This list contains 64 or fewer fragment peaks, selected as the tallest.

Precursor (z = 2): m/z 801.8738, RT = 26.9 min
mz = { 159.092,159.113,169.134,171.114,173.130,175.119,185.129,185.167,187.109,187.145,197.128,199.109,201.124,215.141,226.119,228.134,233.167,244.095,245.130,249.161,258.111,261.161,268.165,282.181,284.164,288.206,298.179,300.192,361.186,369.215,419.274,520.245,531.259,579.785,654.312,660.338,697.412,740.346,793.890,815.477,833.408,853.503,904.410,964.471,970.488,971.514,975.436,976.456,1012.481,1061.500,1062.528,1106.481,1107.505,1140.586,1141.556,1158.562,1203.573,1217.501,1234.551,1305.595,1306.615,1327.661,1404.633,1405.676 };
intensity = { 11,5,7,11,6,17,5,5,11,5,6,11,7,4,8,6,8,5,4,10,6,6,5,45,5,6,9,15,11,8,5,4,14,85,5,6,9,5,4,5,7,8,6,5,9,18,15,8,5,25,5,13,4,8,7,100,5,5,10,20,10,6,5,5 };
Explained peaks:
m/z 175.119: y1 +R
m/z 361.186: y3 +GE
m/z 660.338: y6 +AID
m/z 904.410: y8 +ED
m/z 975.436: y9 +A
m/z 1106.481: y10 +M
m/z 1234.551: y11 +Q
m/z 1305.595: y12 +A
m/z 1404.633: y13 +V
m/z 199.109: b2 +TP
m/z 298.179: b3 +V
m/z 369.215: b4 +A
m/z 1217.501: y11-NH3
m/z 171.114: a2
m/z 268.165: internal-PVA
Peptide call: TPVAQMAEDAIDGER [0.99]
Monoisotopic mass: 1601.7355 Da; Mass error: -1.6 ppm; Share of listed intensity explained: 21%; Cleavages seen: 9 of 14; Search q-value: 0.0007; Residues whose order the peaks leave open: T1-P2, E8-D9, A10-D12, G13-E14

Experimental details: The protease here was trypsin. Spectra were recorded on Orbitrap Exploris 240 using HCD fragmentation.